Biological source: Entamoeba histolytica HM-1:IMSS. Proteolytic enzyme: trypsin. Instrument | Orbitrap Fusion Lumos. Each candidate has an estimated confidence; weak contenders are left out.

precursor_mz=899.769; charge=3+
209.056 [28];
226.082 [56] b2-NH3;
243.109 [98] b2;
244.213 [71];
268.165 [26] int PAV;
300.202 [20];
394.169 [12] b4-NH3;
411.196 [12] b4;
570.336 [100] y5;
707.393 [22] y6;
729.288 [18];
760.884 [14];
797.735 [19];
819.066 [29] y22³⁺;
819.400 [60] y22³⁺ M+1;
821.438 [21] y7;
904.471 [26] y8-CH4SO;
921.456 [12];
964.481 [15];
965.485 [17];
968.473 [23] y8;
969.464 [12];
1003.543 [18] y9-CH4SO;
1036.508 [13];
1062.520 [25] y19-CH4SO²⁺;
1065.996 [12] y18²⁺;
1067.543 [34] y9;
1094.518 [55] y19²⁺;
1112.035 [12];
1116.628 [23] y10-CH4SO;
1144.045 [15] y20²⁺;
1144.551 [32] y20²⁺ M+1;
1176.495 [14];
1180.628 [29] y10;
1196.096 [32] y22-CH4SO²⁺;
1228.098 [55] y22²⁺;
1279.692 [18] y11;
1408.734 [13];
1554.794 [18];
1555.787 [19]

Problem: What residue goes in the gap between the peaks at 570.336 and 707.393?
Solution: The residue matching the gap of 137.057 is histidine (H), residue mass 137.059.

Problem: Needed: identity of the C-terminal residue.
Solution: Arginine, written R.

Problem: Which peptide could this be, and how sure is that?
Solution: NQPAVGC[+57.0215]EDFTAQVIVM[+15.9949]NHPGQIR, probability 0.99